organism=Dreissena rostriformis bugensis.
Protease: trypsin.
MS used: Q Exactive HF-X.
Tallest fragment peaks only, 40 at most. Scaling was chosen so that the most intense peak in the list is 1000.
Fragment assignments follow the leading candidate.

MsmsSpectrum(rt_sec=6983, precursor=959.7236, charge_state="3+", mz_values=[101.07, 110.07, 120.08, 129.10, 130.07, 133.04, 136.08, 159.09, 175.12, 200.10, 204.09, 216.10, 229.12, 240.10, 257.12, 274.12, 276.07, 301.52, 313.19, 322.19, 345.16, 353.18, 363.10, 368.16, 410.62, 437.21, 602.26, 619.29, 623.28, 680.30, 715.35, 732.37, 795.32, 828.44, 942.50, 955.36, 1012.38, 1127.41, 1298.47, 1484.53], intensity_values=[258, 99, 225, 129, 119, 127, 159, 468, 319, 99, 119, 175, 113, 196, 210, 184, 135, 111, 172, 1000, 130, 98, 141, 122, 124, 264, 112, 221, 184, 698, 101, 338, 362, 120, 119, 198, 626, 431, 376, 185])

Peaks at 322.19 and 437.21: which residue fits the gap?
The gap is 115.02, which matches aspartate (D), residue mass 115.03.

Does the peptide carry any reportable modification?
Yes, carbamidomethylation on C9, deamidation on N16 and carbamidomethylation on C18.

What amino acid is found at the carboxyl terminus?
R, arginine.

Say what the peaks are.
| m/z | ion |
|---|---|
| 175.12 | y1 +R |
| 322.19 | y2 +F |
| 437.21 | y3 +D |
| 623.28 | y5 +GE |
| 680.30 | y6 +G |
| 795.32 | y7 +D |
| 955.36 | y8 +C[Carbamidomethyl] |
| 1012.38 | y9 +G |
| 1127.41 | y10 +N[Deamidated] |
| 1298.47 | y12 +GN |
| 1484.53 | y14 +GE |
| 619.29 | b5 |
| 732.37 | b6 +L |
| 345.16 | b3-H2O |
| 602.26 | b5-NH3 |
| 715.35 | b6-NH3 |
| 828.44 | b7-NH3 |
| 216.10 | internal SQ |
| 229.12 | internal ID |
| 257.12 | internal QQ |
| 274.12 | internal SW |
| 276.07 | internal DC[Carbamidomethyl] |
| 363.10 | internal DC[Carbamidomethyl]S |
| 101.07 | immonium Q |
| 120.08 | immonium F |
| 133.04 | immonium C(cam) |
| 159.09 | immonium W |

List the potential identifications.
* FSQQQLIDC[Carbamidomethyl]SWGEGNN[Deamidated]GC[Carbamidomethyl]DGGEDFR	98%

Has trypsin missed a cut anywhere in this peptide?
There are none.